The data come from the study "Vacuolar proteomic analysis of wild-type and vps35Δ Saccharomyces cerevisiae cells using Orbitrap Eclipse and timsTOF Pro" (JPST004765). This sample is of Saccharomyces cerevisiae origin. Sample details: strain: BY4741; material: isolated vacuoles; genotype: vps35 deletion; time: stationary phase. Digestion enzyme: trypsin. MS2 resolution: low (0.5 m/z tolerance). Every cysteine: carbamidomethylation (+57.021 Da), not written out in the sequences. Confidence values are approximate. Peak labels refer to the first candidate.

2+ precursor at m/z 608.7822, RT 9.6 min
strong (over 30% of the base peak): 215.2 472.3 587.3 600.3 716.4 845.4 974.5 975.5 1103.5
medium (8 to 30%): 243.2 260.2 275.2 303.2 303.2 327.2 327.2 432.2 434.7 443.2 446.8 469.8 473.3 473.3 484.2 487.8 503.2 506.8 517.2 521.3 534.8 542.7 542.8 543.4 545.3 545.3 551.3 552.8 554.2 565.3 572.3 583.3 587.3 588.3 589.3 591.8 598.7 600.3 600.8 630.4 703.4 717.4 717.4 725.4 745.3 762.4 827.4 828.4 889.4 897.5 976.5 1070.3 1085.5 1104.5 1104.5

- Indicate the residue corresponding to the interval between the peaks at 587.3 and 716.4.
  The gap comes to 129.1. The residue that fits is glutamate (E), residue mass 129.0.

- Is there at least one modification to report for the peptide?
  No, none to report.

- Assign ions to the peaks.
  {"215.2": "a2+", "243.2": "b2+", "260.2": "y2+", "472.3": "y4+", "487.8": "y8++", "587.3": "y5+", "588.3": "y5+ isotope", "630.4": "b5+", "716.4": "y6+", "717.4": "y6+ isotope", "745.3": "b6+", "827.4": "y7-H2O+", "845.4": "y7+", "974.5": "y8+", "1085.5": "y9-H2O+", "1103.5": "y9+", "1104.5": "y9+ isotope"}

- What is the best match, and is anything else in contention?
  IEEEEDPDLK
Match probability: 99%
Competing matches: none

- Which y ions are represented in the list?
  y2, y4, y5, y6, y7, y8 and y9.